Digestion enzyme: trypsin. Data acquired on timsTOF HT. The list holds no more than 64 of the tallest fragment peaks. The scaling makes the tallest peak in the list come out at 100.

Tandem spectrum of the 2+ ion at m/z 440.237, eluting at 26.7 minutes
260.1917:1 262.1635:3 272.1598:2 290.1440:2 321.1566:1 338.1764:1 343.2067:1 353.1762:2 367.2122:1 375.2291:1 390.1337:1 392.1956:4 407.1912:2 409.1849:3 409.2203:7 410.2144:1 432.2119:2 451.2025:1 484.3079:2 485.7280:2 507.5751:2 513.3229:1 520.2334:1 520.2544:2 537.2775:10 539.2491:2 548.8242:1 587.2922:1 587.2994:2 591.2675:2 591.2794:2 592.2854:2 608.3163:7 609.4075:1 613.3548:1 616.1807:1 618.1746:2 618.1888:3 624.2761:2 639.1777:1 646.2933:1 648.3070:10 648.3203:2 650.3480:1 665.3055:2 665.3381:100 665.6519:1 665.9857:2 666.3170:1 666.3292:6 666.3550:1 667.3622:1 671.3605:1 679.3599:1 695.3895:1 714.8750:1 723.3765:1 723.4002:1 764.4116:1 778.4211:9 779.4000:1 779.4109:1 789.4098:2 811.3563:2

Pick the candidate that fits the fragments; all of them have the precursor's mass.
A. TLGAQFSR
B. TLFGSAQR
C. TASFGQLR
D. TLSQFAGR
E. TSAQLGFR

Choice A (TLGAQFSR).

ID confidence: very high
Peak labels: b3 (272.16), y3-NH3 (392.20), y3 (409.22), y4-NH3 (520.25), y4 (537.28), y5 (608.32), y6-NH3 (648.31), y6 (665.34), y7 (778.42)